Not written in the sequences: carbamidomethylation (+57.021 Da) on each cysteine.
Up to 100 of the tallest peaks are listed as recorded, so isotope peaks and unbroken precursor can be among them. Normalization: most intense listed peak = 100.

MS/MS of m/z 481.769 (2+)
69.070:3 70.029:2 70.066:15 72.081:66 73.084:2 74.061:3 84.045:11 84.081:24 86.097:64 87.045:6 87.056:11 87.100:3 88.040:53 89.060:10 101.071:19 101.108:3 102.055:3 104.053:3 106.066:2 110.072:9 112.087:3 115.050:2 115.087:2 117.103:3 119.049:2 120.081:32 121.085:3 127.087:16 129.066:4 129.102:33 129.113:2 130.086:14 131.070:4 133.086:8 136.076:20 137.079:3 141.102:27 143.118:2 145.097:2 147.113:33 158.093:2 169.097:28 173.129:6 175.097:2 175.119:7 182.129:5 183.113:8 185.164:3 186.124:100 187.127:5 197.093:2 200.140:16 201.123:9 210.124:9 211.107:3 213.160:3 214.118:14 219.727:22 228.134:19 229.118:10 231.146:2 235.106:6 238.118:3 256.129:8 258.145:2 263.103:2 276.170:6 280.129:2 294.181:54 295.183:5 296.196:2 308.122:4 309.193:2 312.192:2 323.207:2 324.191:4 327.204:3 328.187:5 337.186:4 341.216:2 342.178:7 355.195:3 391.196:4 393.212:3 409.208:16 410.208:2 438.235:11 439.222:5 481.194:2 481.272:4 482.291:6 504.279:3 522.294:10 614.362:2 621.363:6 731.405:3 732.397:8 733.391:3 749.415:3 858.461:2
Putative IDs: {"NVQVIDFK": "99%"}
Elemental formula: C44H71N11O13
Explained intensity: 68%
Bond coverage: 6 of 7
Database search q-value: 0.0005
From protein: Fumarate hydratase (PF3D7_0927300, Q8I2N6)
Species: Plasmodium falciparum
Residues the ladder does not order: N1-V2
Peaks accounted for: 72.081: immonium V | 73.084: immonium V M+1 | 84.045: immonium Q-NH3 | 84.081: immonium K-NH3 | 86.097: immonium L/I | 87.056: a_1 | 87.100: immonium L/I M+1 | 88.040: immonium D | 101.071: immonium Q | 101.108: immonium K | 120.081: immonium F | 121.085: immonium F M+1 | 129.102: y_1-H2O | 130.086: y_1-NH3 | 147.113: y_1 | 185.164: int VI-CO | 186.124: a_2 | 187.127: a_2 M+1 | 197.093: b_2-NH3 | 200.140: int VQ-CO | 201.123: int ID-CO | 213.160: int VI | 214.118: b_2 | 228.134: int VQ | 229.118: int ID | 235.106: int DF-CO | 263.103: int DF | 276.170: y_2-H2O | 294.181: y_2 | 295.183: y_2 M+1 | 327.204: int VQV | 328.187: int VID | 341.216: int QVI | 342.178: b_3 | 391.196: y_3-H2O | 409.208: y_3 | 410.208: y_3 M+1 | 504.279: y_4-H2O | 522.294: y_4 | 621.363: y_5 | 731.405: y_6-H2O | 732.397: y_6-NH3 | 749.415: y_6

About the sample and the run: Sample species: Plasmodium falciparum 3D7. Recorded for this sample: genotype: episomal PfRbx1-myc expression; treatment: Myc-Trap immunoprecipitation; extract: anti-Myc immunoprecipitate eluate. Proteins were proteolysed with trypsin. Fragmentation: HCD; instrument: Q Exactive HF.